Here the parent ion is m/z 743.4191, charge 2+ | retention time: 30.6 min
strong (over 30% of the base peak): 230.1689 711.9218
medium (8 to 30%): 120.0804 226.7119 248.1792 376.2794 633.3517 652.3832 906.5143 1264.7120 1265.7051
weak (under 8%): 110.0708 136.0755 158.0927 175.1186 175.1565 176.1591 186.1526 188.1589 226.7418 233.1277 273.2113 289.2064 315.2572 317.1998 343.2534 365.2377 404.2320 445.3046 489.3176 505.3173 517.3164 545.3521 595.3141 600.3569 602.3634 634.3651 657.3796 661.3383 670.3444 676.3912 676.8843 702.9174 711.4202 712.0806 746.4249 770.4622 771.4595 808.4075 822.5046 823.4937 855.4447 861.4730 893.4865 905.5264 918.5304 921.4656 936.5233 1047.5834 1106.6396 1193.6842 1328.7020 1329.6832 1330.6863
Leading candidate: [+229.1629]-SSLM[+15.9949]GIFEK[+229.1629] - high, 99%
Modified residues: a TMT 6/10/11-plex tag on the N-terminus, oxidation on M4 and a TMT 6/10/11-plex tag on K9
Chemical formula: C61[13C]8H114N12[15N]2O19S
Monoisotopic mass: 1484.8314 Da
Matched intensity: 32%
Cleavages seen: 6 of 8
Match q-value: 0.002
Order taken from the database: M4-I6
Peak assignments: 120.0804 immonium F, 230.1689 cleaved tag, 289.2064 a1, 317.1998 b1, 376.2794 y1, 404.2320 b2, 489.3176 a3, 505.3173 y2, 517.3164 b3, 600.3569 b4-CH4SO, 634.3651 y3-H2O, 652.3832 y3, 657.3796 b5-CH4SO, 711.4202 p-CH4SO++, 770.4622 b6-CH4SO, 905.5264 y6-CH4SO

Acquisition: The sample material stems from Arabidopsis thaliana. The sample: material: whole seedlings. Proteins were digested with trypsin. MS instrument: Q Exactive | fragmentation: HCD.